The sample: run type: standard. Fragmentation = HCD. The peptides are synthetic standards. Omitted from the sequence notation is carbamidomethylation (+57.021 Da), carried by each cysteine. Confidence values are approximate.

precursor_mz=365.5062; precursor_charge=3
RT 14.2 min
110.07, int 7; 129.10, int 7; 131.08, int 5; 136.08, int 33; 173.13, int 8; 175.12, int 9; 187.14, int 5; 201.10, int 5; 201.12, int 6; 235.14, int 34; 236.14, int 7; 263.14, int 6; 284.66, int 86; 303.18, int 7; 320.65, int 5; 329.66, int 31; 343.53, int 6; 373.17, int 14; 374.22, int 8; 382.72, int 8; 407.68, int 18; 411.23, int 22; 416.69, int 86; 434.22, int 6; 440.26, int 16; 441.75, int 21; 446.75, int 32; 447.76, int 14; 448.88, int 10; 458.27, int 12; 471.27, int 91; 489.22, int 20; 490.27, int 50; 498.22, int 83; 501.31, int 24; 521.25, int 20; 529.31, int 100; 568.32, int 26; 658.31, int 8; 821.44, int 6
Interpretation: VYSSHSMGAR - confident
Share of listed intensity explained: 40%
Bond coverage: 8 of 9
Precursor neutral mass: 1093.497 Da
Annotation:
immonium H: 110.07
immonium Y: 136.08
y1: 175.12
a2: 235.14
b2: 263.14
y3: 303.18
y6-H2O++: 320.65
y6++: 329.66
y7++: 373.17
y8-H2O++: 407.68
y8++: 416.69
y4: 434.22
y9-H2O++: 489.22
y9++: 498.22
y5: 521.25
y6: 658.31